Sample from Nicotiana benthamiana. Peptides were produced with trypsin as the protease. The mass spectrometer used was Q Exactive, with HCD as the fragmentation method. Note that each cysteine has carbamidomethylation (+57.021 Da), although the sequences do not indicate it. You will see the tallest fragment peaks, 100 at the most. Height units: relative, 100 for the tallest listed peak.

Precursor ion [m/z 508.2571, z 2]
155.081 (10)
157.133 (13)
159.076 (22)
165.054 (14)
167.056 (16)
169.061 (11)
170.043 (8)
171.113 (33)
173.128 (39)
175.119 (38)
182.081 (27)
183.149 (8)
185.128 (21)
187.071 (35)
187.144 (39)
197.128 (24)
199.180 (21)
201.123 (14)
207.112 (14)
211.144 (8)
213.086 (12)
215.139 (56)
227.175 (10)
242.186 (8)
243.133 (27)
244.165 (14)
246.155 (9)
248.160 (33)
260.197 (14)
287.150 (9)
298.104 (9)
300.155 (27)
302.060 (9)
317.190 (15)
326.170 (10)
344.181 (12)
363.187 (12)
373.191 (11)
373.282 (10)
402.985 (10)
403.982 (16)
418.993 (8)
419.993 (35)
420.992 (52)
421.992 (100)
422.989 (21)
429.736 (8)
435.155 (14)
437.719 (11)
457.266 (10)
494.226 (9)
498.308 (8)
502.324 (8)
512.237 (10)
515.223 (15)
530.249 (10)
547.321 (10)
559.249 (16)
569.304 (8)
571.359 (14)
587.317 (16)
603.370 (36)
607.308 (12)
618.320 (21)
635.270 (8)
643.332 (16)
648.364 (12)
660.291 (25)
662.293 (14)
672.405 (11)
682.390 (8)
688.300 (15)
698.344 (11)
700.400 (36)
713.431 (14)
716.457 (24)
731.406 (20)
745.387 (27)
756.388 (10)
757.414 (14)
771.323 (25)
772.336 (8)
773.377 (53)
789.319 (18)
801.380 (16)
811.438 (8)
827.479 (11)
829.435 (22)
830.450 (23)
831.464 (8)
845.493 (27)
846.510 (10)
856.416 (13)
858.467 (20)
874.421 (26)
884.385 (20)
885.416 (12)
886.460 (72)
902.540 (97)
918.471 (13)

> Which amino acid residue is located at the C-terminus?
The residue is arginine (R).

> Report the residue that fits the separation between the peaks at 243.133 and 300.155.
The residue mass of glycine (G) is 57.021, which matches the gap of 57.022.

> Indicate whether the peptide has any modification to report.
Negative.

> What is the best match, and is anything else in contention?
  EIGEDSPLR: 98%

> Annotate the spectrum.
  886.460 y8+
  215.139 a2+
  773.377 y7+
  175.119 y1+
  300.155 b3+
  243.133 b2+
  587.317 y5+
  698.344 y6-H2O+
  569.304 y5-H2O+

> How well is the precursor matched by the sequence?
The error is +1.4 ppm, given a calculated m/z of 508.2564.